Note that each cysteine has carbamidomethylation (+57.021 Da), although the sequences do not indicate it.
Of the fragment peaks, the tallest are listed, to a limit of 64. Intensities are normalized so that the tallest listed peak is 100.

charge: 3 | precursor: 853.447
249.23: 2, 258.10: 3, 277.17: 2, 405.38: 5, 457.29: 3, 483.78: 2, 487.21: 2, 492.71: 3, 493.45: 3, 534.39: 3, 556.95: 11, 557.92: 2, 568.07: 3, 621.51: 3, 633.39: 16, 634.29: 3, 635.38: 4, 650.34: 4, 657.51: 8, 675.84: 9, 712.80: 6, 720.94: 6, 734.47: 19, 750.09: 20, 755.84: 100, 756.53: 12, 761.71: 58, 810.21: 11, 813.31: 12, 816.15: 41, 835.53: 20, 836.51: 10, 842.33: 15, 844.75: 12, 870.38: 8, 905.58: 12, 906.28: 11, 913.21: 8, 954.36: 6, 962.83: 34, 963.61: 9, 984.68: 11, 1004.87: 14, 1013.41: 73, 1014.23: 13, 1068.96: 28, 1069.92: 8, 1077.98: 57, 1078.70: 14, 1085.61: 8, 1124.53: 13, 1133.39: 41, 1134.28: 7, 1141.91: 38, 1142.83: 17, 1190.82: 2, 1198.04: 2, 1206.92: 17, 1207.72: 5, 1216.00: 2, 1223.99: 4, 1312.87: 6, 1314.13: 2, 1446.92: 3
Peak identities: y5 (633.39), y6 +T (734.47), y8 +HI (984.68), y8²⁺ (492.71), y10²⁺ +GA (556.95), y11²⁺ +E (621.51), y12 +A (1312.87), y13²⁺ +K (720.94), y15²⁺ +AI (813.31), y16²⁺ +N (870.38), y17²⁺ +A (905.58), y18²⁺ +N (962.83), y19²⁺ +T (1013.41), y19³⁺ (675.84), y20²⁺ +E (1077.98), y22³⁺ +YQ (816.15), b2 +LY (277.17), b3 +Q (405.38), b4 +E (534.39), b5 +T (635.38), b13 (1446.92), b17²⁺ (913.21), b20²⁺ +TPF (1085.61), b22²⁺ +IE (1206.92), y2-H2O (258.10), b12-H2O²⁺ (650.34), a2 (249.23), y21³⁺ or b21³⁺ (761.71), y21²⁺ or b21²⁺ (1141.91), y5+i (634.29)
First choice: LYQETNANAIKAEGAHITPFIEK - 99%
Modified residues: none
Chemical formula: C115H180N30O36
Intensity explained: 53%
Species: Staphylococcus aureus
Observed mass: 2557.319 Da

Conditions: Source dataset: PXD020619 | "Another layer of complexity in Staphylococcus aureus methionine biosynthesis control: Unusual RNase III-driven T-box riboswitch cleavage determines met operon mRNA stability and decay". The sample material stems from Staphylococcus aureus subsp. aureus str. Newman. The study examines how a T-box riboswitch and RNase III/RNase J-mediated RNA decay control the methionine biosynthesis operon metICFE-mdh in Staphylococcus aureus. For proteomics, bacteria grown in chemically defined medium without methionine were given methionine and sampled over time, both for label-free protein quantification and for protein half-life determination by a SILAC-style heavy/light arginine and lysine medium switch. Recorded for this sample: strain: Newman; material: cells; medium: chemically defined medium without methionine; treatment: methionine addition after methionine deprivation; dose: 10 mM methionine. Proteins were subjected to digestion with trypsin. MS2 resolution: low (0.5 m/z tolerance).